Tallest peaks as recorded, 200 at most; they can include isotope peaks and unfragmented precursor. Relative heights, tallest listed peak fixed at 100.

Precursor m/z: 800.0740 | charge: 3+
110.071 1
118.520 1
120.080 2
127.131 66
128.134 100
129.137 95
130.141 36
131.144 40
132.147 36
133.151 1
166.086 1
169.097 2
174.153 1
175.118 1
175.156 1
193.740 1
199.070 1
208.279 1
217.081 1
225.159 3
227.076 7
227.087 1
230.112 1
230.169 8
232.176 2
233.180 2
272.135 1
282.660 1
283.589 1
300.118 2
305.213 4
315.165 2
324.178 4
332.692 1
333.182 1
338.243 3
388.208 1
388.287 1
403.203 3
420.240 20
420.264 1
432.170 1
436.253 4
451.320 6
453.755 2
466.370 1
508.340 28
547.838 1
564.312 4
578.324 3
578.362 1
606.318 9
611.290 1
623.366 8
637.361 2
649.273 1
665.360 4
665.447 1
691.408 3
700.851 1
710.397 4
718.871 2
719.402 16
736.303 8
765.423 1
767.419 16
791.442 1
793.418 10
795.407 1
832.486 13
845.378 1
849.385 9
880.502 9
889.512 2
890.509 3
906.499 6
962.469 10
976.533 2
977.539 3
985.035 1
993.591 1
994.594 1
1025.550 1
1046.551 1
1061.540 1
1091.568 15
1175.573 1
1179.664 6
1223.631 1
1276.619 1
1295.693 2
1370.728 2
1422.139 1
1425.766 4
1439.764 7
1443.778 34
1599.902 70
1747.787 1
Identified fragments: 175.12 y1 +R, 403.20 y3 +NN, 649.27 y5 +MD, 736.30 y6 +S, 849.39 y7 +L, 962.47 y8 +I, 1061.54 y9 +V, 1175.57 y10 +N, 1276.62 y11 +T, 436.25 b1 +[+304.2071]-M, 564.31 b2 +Q, 665.36 b3 +T, 793.42 b4 +Q, 906.50 b5 +I, 1223.63 b8 +SET, 272.14 y2-NH3, 637.36 a3, 765.42 a4, 305.21 tag ion, 127.13 reporter, 128.13 reporter, 129.14 reporter, 130.14 reporter, 131.14 reporter, 132.15 reporter, 133.15 reporter
Shortlist:
1. [+304.2071]-MQTQISETNVILSMDNNR - 0.99
Mods: a TMTpro tag on the N-terminus | Molecular formula: C92[13C]7H169N27[15N]2O35S2 | Mass error: +2.0 ppm | Share of listed intensity explained: 56% | Backbone bonds with an ion: 14 of 17 | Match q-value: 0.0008 | Observed mass: 2397.200 Da

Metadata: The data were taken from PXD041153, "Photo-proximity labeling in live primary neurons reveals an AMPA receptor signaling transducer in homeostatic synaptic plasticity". Species of origin: Rattus norvegicus. Recorded for this sample: material: primary neurons. The digest was prepared with trypsin. Data were collected on Orbitrap Exploris 480. Where isotope peaks gave a fragment's charge, it was converted to its singly charged m/z.